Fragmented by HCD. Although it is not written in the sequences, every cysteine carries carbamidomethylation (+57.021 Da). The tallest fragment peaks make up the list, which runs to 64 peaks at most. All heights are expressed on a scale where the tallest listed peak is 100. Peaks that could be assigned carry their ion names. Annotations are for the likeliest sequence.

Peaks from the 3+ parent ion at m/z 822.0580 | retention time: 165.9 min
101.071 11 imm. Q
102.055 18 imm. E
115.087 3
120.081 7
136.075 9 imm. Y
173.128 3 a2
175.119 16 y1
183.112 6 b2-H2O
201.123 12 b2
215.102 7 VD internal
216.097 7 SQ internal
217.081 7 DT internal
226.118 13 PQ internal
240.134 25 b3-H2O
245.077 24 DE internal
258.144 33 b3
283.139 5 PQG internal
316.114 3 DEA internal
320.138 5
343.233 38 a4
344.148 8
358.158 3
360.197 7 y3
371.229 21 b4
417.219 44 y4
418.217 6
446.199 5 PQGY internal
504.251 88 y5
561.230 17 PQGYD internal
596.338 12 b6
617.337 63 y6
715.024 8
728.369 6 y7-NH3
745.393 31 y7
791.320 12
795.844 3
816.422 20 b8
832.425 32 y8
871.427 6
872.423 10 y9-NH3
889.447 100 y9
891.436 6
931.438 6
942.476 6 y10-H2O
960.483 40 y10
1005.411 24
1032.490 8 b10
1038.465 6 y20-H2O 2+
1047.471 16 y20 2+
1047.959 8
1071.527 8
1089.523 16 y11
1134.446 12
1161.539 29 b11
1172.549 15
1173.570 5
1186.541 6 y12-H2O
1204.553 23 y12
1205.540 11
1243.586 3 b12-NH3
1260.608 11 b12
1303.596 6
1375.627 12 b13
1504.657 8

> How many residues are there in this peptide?
Length: 24 residues.

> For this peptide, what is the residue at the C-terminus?
Arginine, i.e. R.

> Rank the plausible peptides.
ISGLPQGYDTEVDEAGSQLSGGQR [secure, 99%]

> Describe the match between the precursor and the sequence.
Calculated m/z 822.0577 implies an error of +0.3 ppm.

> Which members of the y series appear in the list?
y1, y3, y4, y5, y6, y7, y8, y9, y10, y11, y12 and y20.

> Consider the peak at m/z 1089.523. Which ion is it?
Identity of m/z 1089.523: y11 - the last 11 residues (EAGSQLSGGQR), charge 1+.

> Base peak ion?
The peak at m/z 889.447 is the ion y9, which here means the last 9 residues (GSQLSGGQR), charge 1+.